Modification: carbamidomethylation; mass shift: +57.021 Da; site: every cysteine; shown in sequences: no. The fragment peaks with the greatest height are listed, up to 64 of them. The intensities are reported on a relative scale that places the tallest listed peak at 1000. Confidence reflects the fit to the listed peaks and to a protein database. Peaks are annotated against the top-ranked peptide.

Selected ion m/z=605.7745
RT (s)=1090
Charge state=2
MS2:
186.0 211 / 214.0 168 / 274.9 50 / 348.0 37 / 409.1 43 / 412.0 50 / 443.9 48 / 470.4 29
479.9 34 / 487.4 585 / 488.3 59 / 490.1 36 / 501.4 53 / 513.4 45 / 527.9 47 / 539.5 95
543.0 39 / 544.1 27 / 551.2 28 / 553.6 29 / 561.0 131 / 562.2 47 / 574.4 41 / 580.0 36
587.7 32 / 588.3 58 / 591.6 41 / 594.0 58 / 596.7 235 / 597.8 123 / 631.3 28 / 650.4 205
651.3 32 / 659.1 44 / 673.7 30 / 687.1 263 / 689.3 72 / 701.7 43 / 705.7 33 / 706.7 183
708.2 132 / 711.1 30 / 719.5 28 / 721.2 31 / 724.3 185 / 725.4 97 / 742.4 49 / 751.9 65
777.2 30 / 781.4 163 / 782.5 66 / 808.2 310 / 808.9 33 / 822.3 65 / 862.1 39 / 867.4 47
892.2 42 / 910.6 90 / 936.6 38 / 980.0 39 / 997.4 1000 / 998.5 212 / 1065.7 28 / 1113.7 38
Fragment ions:
ion	m/z
a2	186.0
b2	214.0
y4	487.4
y4 isotope	488.3
b5	561.0
b5 isotope	562.2
prec-H2O²⁺	596.7
y5	650.4
y5 isotope	651.3
b6	724.3
b6 isotope	725.4
y6	781.4
y6 isotope	782.5
y7	910.6
b8	936.6
y8	997.4
y8 isotope	998.5
Best match: NVSEMYPDQK - 99%
Mods: none; Chemical formula: C51H79N13O19S; Monoisotopic mass: 1209.5336 Da; Explained intensity: 56%; Protein: Membrane lipoprotein TpN38(B) (CLNEO_12610, A0A136WFR7); Taxon: Anaerotignum neopropionicum

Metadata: Species in the dataset: Acetobacterium wieringae and Anaerotignum neopropionicum DSM 3847. Experimental condition: strain: Acetobacterium wieringae strain JM + Anaerotignum neopropionicum DSM 3847; material: cell pellet; treatment: carbon monoxide with 20 mM acetate; medium: basal medium with 1 mM formate, 0.1 g/L yeast extract, 20 mM acetate, CO/N2/CO2 (50:30:20) headspace; time: day 15; extract: SDS lysate, in-gel trypsin digest; fraction: gel slice 2. Digestion: trypsin. Instrument: LTQ Orbitrap, CID. Fragment tolerance: 0.5 m/z.